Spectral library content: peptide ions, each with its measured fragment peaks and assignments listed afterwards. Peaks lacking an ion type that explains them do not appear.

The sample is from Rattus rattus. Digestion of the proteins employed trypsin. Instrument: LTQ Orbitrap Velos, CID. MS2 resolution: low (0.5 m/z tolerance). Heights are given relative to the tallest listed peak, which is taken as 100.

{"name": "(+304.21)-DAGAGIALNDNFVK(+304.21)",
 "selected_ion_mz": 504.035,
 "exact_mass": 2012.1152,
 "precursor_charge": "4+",
 "mzs": [451.42,613.10,732.69,430.97,577.57,395.44,676.44,550.43,452.44,658.77,520.97,789.56,860.57,619.44,275.90,338.89,677.45,551.41,548.37,790.56,861.66,420.36,549.40,620.41],
 "intensities": [100,64,60,53,46,43,43,37,18,16,15,14,11,11,10,10,10,8,6,5,4,3,2,2],
 "annotation": ["y1","y8^2","b12^2","b7^2","y7^2","b6^2","b5","y2","y1 iso1","b11^2","y6^2","b6","b7","b4","y2^2","b5^2","b5 iso1","y2 iso1","b3","b6 iso1","b7 iso1","b1","b3 iso1","b4 iso1"]}
Match probability: 0.99